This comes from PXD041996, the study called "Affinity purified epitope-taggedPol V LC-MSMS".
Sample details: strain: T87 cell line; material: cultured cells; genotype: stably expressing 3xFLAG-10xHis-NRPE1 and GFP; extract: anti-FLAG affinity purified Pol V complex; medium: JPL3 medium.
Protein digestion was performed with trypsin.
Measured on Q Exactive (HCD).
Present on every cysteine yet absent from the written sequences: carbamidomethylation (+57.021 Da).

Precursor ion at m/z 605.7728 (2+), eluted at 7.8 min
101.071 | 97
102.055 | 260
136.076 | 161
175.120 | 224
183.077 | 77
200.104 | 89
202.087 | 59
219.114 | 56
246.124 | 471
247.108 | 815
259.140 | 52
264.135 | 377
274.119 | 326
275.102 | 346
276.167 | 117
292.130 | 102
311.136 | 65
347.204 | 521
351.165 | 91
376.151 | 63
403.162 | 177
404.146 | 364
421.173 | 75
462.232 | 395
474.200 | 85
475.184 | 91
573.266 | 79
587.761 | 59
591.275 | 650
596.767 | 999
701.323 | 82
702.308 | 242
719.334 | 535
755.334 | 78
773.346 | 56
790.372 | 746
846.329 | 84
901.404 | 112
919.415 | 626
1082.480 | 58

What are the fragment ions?
175.120 is y1 | 276.167 is y2 | 347.204 is y3 | 462.232 is y4 | 591.275 is y5 | 719.334 is y6 | 790.372 is y7 | 919.415 is y8 | 1082.480 is y9 | 292.130 is b2 | 421.173 is b3 | 259.140 is y2-NH3 | 573.266 is y5-H2O | 701.323 is y6-H2O | 702.308 is y6-NH3 | 351.165 is y6-H2O(2+) | 773.346 is y7-NH3 | 901.404 is y8-H2O | 274.119 is b2-H2O | 275.102 is b2-NH3 | 403.162 is b3-H2O | 404.146 is b3-NH3 | 474.200 is b4-H2O | 475.184 is b4-NH3 | 846.329 is b7-H2O | 101.071 is a1 | 264.135 is a2 | 596.767 is parent-H2O(2+) | 200.104 is int AQ | 102.055 is imm E | 136.076 is imm Y

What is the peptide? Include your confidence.
QYEAQEDATR
Chance of being right: 99%
Alternative assignments: nothing close

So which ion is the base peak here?
The ion at m/z 596.767 is parent-H2O(2+), corresponding to the whole peptide after loss of water.

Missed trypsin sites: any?
No missed cleavages.